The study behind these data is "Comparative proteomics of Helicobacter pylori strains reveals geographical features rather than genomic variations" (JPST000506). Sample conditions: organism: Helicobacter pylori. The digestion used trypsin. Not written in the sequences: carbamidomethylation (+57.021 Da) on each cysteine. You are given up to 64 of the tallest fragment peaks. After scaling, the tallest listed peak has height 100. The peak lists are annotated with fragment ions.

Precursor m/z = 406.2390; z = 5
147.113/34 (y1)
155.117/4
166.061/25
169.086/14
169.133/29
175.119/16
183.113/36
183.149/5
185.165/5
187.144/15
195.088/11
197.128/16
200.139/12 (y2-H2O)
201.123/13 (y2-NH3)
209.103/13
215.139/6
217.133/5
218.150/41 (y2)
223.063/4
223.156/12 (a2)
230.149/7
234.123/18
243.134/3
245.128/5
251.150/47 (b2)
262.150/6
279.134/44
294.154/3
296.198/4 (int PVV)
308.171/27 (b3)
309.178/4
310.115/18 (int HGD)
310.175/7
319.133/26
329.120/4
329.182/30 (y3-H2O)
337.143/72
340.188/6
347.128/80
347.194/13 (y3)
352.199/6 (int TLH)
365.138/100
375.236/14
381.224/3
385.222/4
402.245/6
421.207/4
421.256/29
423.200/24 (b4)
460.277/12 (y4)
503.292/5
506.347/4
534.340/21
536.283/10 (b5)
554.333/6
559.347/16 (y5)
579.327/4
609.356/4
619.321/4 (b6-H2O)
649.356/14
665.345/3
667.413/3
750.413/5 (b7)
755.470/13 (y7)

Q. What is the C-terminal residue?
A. Lysine [K].

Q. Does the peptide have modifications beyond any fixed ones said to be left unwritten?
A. Modifications to report: none.

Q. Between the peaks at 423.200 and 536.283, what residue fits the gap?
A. Observed 113.083, residue mass 113.084, matched to leucine or isoleucine (L/I).

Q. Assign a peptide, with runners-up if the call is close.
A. IHGDLTLHGVTKPVVLEAK
ID confidence: 99%

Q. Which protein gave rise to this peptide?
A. Polyisoprenoid-binding protein (HK440_07125, A0A0J8GYW4, Helicobacter pylori), residues 110 to 128 (other genes whose proteins hold it: 18).

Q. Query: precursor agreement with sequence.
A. Taking 406.2388 as the calculated m/z, the error equals +0.5 ppm.

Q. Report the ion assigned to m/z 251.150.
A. m/z 251.150 = b2; the first 2 residues (IH), charge 1+.